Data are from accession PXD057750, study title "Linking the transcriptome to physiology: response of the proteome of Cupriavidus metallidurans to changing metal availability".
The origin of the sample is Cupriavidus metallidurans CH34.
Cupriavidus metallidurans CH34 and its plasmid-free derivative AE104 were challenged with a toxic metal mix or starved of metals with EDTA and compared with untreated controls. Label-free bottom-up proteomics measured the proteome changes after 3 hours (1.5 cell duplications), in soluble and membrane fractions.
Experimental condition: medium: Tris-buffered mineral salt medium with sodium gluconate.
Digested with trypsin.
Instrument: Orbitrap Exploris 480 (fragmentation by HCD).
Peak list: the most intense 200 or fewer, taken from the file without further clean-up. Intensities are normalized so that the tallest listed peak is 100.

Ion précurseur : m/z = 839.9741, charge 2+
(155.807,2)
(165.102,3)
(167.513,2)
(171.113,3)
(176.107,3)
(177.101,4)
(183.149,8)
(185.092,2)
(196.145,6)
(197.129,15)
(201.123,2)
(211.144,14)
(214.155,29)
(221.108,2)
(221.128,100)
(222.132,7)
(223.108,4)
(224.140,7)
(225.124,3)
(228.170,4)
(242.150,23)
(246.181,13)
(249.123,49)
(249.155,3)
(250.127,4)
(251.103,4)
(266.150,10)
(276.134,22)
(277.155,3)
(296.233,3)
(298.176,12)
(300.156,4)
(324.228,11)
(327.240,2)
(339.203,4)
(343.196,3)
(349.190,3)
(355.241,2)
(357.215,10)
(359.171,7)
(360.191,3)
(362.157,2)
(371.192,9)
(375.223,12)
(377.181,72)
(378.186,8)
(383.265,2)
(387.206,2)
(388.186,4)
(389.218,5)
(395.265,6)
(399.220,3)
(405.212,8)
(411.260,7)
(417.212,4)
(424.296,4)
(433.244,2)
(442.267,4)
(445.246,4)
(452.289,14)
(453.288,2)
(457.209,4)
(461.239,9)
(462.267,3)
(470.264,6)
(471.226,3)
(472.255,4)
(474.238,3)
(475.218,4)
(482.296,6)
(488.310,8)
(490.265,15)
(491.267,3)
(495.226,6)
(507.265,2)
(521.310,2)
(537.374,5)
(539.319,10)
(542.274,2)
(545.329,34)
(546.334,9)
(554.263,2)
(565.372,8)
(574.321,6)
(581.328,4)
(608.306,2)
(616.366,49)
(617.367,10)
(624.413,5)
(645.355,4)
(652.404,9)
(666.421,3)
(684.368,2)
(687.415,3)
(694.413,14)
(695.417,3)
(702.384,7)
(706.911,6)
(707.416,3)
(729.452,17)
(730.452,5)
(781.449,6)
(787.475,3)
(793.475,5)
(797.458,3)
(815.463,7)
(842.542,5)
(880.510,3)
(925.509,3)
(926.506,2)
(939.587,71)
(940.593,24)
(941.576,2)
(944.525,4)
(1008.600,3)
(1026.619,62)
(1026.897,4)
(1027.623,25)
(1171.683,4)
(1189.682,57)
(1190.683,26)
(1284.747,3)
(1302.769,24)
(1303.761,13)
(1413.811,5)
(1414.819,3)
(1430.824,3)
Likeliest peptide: TFQLYSPLIAGIEVK - high, 99%
Mods: none; Elemental formula: C80H127N17O22; Precursor error: -0.3 ppm; From protein: Large ribosomal subunit protein bL19 (rplS, Q1LQD9); Order not shown by the fragments: T1-F2, V14-K15
Peak annotations:
a2+: 221.128
b3+: 377.181
y9+: 939.587
y10+: 1026.619
y11+: 1189.682
y6+: 616.366
b2+: 249.123
y5+: 545.329
int(QL-CO): 214.155
y11+ 13C: 1190.683
y10+ 13C: 1027.623
y9+ 13C: 940.593
y12+: 1302.769
int(QL): 242.150
int(FQ): 276.134
y7+: 729.452
b4+: 490.265
int(PL): 211.144
int(PLIAG): 452.289
y2+: 246.181
y12+ 13C: 1303.761
y3+: 375.223
int(SPL): 298.176
int(PLI): 324.228
y3-H2O+: 357.215
y6+ 13C: 617.367
int(AGIE): 371.192
int(LYSP): 461.239
y5+ 13C: 546.334
y4+: 488.310
int(PL-CO): 183.149
b3+ 13C: 378.186
int(QLY): 405.212
int(PLIAGI): 565.372
a2+ 13C: 222.132
b3-H2O+: 359.171
int(SPLI): 411.260
y13-H2O++: 706.911
int(PLIA): 395.265
y8+: 842.542
y7+ 13C: 730.452
int(FQL): 389.218
int(YS): 251.103
b2+ 13C: 250.127
b4-H2O+: 472.255
y2-H2O+: 228.170
int(YS-CO): 223.108
int(GIE): 300.156
y13-H2O++ 13C: 707.416
int(LY): 277.155
y13+: 1430.824
a4+: 462.267
int(GI): 171.113
y10-H2O+: 1008.600
a3+: 349.190
y12-H2O+: 1284.747
b4+ 13C: 491.267
int(SP): 185.092
int(PLIAG) 13C: 453.288